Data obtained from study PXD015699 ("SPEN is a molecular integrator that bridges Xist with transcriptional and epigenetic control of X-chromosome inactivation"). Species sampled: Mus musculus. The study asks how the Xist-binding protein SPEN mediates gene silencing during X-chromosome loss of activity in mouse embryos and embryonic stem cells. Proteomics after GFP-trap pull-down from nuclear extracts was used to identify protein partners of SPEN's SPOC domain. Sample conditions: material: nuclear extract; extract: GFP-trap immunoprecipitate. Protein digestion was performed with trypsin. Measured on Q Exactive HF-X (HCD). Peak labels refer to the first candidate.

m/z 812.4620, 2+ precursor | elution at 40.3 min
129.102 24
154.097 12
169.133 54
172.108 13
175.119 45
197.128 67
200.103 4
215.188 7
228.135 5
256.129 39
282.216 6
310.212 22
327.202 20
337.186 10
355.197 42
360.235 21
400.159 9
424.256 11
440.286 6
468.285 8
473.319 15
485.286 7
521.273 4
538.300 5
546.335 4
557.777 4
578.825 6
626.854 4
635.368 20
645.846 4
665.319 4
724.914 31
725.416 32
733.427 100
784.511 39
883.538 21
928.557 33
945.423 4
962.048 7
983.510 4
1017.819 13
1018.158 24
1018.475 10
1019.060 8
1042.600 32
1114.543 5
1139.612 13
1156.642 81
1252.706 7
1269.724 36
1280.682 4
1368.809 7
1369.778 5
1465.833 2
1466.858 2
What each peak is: 175.119 y1 +R; 360.235 y3 +GK; 473.319 y4 +L; 784.511 y7 +PTI; 928.557 y9 +GS; 1042.600 y10 +N; 1156.642 y11 +N; 578.825 y11^2+; 1269.724 y12 +I; 635.368 y12^2+; 733.427 y14^2+ +PV; 256.129 b3 +SAP; 355.197 b4 +V; 468.285 b5 +I; 1139.612 y11-NH3; 1252.706 y12-NH3; 626.854 y12-NH3^2+; 724.914 y14-NH3^2+; 337.186 b4-H2O; 228.135 a3; 327.202 a4; 440.286 a5; 169.133 internal-PV-CO; 197.128 internal-PV; 310.212 internal-PVI; 424.256 internal-PVIN; 538.300 internal-PVINN; 725.416 y14-NH3^2+ isotope
Peptide matches:
#1 SAPVINNGSPTILGKR (confident, 99%)
Elemental formula: C70H122N22O22
Calculated monoisotopic mass: 1622.9104 Da
Mass error: -0.6 ppm
Backbone bonds with an ion: 10 of 15
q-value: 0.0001
Measured neutral mass: 1622.909 Da
Order not shown by the fragments: S1-A2, G8-S9, P10-I12, G14-K15